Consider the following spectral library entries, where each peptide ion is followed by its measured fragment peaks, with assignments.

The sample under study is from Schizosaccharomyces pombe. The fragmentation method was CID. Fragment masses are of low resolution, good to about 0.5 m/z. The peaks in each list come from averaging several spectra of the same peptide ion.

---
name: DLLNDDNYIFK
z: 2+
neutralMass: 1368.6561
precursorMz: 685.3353
mz: [229.20, 294.20, 341.00, 342.00, 355.00, 407.30, 429.10, 430.10, 456.40, 491.20, 518.60, 554.40, 560.60, 563.10, 570.40, 571.40, 603.70, 606.80, 615.10, 633.00, 633.50, 636.10, 646.40, 649.20, 649.90, 651.10, 654.50, 659.20, 662.80, 667.40, 668.30, 669.60, 671.30, 672.80, 673.60, 676.00, 676.90, 763.50, 773.80, 799.50, 800.40, 811.30, 841.40, 842.60, 854.80, 868.50, 870.10, 874.30, 914.50, 940.10, 946.30, 963.60, 1000.50, 1028.40, 1029.60, 1059.50, 1076.40, 1077.50, 1141.50, 1189.00, 1205.10, 1206.50, 1207.40, 1223.40]
intensity: [106, 228, 110, 275, 77, 133, 330, 408, 105, 96, 98, 75, 141, 140, 123, 1000, 64, 62, 78, 109, 94, 114, 146, 153, 110, 91, 123, 62, 120, 385, 212, 82, 83, 207, 142, 463, 180, 83, 74, 370, 66, 98, 253, 176, 83, 63, 121, 75, 479, 73, 149, 92, 74, 945, 236, 240, 156, 76, 202, 82, 65, 91, 76, 135]
ion: ["b2", "y2", null, "b3", null, "y3", null, null, "b4", null, null, "b5-NH3", null, null, "y4", "b5 or y9(2+)", null, null, null, null, null, null, null, null, null, null, null, null, null, null, null, null, null, null, null, "precursor-H2O(2+)", null, null, null, "y6", null, null, null, null, null, null, null, null, "y7", null, "b8-NH3", null, null, "y8", "y8 M+1", "b9-NH3", "b9", "b9 M+1", "y9", null, null, "b10-NH3", "b10-NH3 M+1", "b10"]
Reliability: 0.99

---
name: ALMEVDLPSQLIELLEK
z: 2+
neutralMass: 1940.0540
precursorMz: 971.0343
mz: [360.30, 389.40, 445.30, 450.70, 475.20, 492.20, 502.40, 510.20, 526.30, 542.30, 544.20, 588.10, 613.50, 623.30, 631.40, 641.00, 642.20, 657.40, 659.10, 660.20, 673.10, 679.10, 720.50, 727.20, 744.20, 754.40, 755.40, 772.30, 773.30, 804.70, 857.40, 879.10, 918.50, 945.00, 953.30, 956.30, 985.50, 1072.60, 1084.40, 1085.70, 1151.70, 1169.50, 1170.70, 1197.50, 1198.30, 1282.60, 1283.80, 1310.70, 1311.60, 1397.50, 1398.70, 1439.60, 1440.50, 1496.70, 1497.70, 1534.70, 1552.80, 1553.80, 1625.50, 1665.80, 1666.90, 1696.10, 1794.90, 1795.80]
intensity: [14, 30, 20, 13, 11, 13, 27, 13, 11, 11, 47, 16, 11, 30, 39, 65, 23, 13, 70, 11, 28, 13, 14, 31, 43, 47, 11, 300, 57, 11, 20, 39, 12, 27, 59, 21, 16, 21, 14, 20, 19, 1000, 340, 27, 14, 142, 58, 35, 15, 276, 113, 51, 18, 60, 28, 13, 45, 26, 29, 37, 32, 11, 27, 12]
ion: [null, null, "b4", null, null, null, "y4", null, null, null, "b5", null, null, null, null, "b6-H2O", null, null, "b6", "b6 M+1", null, null, null, "y6-NH3", null, "b7-H2O", "b7-H2O M+1", "b7", "b7 M+1", null, "y7", "y15(2+)", null, null, null, "b9", null, "y9", "b10", null, null, "y10", "y10 M+1", "b11", "b11 M+1", "y11", null, "b12", "b12 M+1", "y12", "y12 M+1", "b13", "b13 M+1", "y13", "y13 M+1", null, "b14", "b14 M+1", null, "b15", "b15 M+1", null, "b16", "b16 M+1"]
Reliability: 0.99

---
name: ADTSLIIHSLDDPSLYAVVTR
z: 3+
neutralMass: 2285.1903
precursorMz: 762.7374
mz: [276.20, 375.30, 474.40, 494.30, 503.50, 526.30, 545.40, 546.40, 560.90, 641.50, 689.90, 708.40, 709.50, 724.50, 726.70, 727.90, 733.50, 736.20, 740.30, 742.10, 743.30, 744.50, 745.50, 747.40, 748.40, 750.90, 752.10, 753.70, 771.80, 781.00, 787.00, 790.00, 791.30, 821.50, 843.60, 850.40, 862.60, 864.40, 871.60, 872.60, 890.60, 898.00, 900.10, 907.10, 908.50, 935.70, 940.20, 947.70, 948.20, 956.60, 957.50, 972.40, 973.10, 977.50, 997.20, 1005.80, 1006.50, 1047.80, 1056.80, 1090.60, 1166.60, 1235.60, 1281.60, 1282.60]
intensity: [124, 246, 300, 76, 373, 74, 391, 88, 102, 148, 126, 771, 188, 141, 77, 110, 126, 170, 122, 121, 182, 234, 106, 107, 77, 1000, 139, 178, 92, 433, 75, 460, 89, 121, 90, 74, 225, 117, 444, 92, 76, 166, 132, 510, 120, 76, 158, 194, 74, 710, 120, 335, 212, 119, 151, 515, 489, 121, 318, 129, 126, 99, 239, 94]
ion: ["y2", "y3 or b4", "y4", null, "y9(2+)", "b10(2+)", "y5", "y5 M+1", "y10(2+)", "b12(2+)", "b13(2+)", "y6", "y6 M+1", "b14-H2O(2+)", null, null, "b14(2+)", null, null, null, null, null, null, null, null, null, null, null, null, "b15-H2O(2+)", "y14(2+)", "b15(2+)", null, "y7", "y15(2+)", null, "b16-H2O(2+)", null, "b16(2+)", null, "y8-H2O", "b17-H2O(2+)", "y16(2+)", "b17(2+)", "y8", null, null, "b18-H2O(2+) or y17-H2O(2+)", null, "y17(2+) or b18(2+)", null, null, null, null, "b19-H2O(2+)", "y9", "b19(2+)", "b20-H2O(2+)", "b20(2+)", null, "b11", "y11", "b12", "b12 M+1"]
Reliability: 0.99

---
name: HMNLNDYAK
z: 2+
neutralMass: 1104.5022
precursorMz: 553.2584
mz: [193.10, 218.20, 241.20, 268.30, 269.30, 365.30, 381.30, 382.40, 434.10, 438.30, 442.60, 452.10, 457.40, 459.30, 464.20, 482.20, 488.40, 491.60, 496.30, 497.30, 503.40, 504.70, 508.10, 509.30, 514.30, 518.30, 520.90, 522.10, 523.00, 524.30, 526.00, 527.70, 588.50, 590.20, 592.10, 597.20, 600.40, 610.40, 611.30, 614.50, 629.60, 656.80, 707.30, 708.30, 715.60, 723.50, 724.60, 725.40, 726.40, 727.70, 820.50, 821.50, 837.50, 838.60, 839.50, 871.50, 888.50, 889.40, 942.60, 959.50, 960.50, 968.50, 969.50, 977.60]
intensity: [120, 40, 45, 55, 340, 129, 340, 49, 94, 72, 48, 117, 52, 38, 41, 38, 82, 40, 112, 40, 123, 62, 43, 43, 39, 55, 66, 44, 39, 51, 53, 67, 93, 44, 50, 46, 45, 133, 47, 44, 45, 62, 63, 62, 40, 160, 73, 586, 187, 38, 110, 56, 1000, 368, 57, 41, 109, 47, 74, 259, 117, 523, 268, 52]
ion: [null, "y2", "a2", null, "b2", "b3-H2O", "y3", "y3 M+1", null, null, null, null, null, null, null, null, null, null, "y4 or b4", null, null, null, null, null, null, null, null, null, null, null, null, null, null, null, null, null, null, "y5 or b5", null, null, null, null, "b6-H2O", null, null, "y6", "y6 M+1", "b6", "b6 M+1", null, "y7-NH3", "y7-NH3 M+1", "y7", "y7 M+1", null, "b7-NH3", "b7", "b7 M+1", null, "b8", "b8 M+1", "y8", "y8 M+1", null]
Reliability: 0.99